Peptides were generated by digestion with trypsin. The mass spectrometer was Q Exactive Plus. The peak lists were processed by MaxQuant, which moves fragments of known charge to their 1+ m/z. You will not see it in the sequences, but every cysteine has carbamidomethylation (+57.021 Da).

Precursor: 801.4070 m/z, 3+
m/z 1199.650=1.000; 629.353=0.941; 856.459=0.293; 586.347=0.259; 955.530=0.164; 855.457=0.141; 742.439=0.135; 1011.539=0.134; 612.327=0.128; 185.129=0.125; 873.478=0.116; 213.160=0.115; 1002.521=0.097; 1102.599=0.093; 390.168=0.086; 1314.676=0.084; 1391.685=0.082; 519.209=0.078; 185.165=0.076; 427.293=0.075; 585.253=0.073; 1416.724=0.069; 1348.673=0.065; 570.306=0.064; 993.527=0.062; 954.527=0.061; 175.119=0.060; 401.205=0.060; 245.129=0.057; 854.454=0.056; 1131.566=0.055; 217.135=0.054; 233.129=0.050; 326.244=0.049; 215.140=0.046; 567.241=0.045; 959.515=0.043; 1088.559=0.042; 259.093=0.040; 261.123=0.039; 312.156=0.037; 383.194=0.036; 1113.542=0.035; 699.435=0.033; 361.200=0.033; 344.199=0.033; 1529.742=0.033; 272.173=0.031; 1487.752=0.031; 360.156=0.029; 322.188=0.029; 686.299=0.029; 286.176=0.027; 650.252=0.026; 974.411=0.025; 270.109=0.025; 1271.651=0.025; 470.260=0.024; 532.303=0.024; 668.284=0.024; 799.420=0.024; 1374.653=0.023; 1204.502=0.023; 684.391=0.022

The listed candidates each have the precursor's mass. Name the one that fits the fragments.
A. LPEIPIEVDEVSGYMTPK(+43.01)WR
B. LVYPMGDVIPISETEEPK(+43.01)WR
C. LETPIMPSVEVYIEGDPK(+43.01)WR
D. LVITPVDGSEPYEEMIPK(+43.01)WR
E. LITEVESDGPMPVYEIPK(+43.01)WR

Option D: LVITPVDGSEPYEEMIPK(+43.01)WR.

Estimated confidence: highly likely
Peak assignments: 629.353 (y4) | 856.459 (y6-NH3) | 742.439 (y5) | 1011.539 (b10) | 612.327 (y4-NH3) | 873.478 (y6) | 213.160 (b2) | 1002.521 (y7) | 390.168 (int EPY) | 1391.685 (y10) | 519.209 (int EPYE) | 185.165 (a2) | 427.293 (b4) | 585.253 (int PVDGSE) | 993.527 (b10-H2O) | 175.119 (y1) | 1131.566 (y8) | 233.129 (int PY-CO) | 326.244 (b3) | 215.140 (int IT) | 259.093 (int EE) | 261.123 (int PY) | 312.156 (int PVD) | 361.200 (y2) | 1529.742 (b14) | 650.252 (int PYEEM) | 1271.651 (b12) | 532.303 (y3) | 1374.653 (y10-NH3)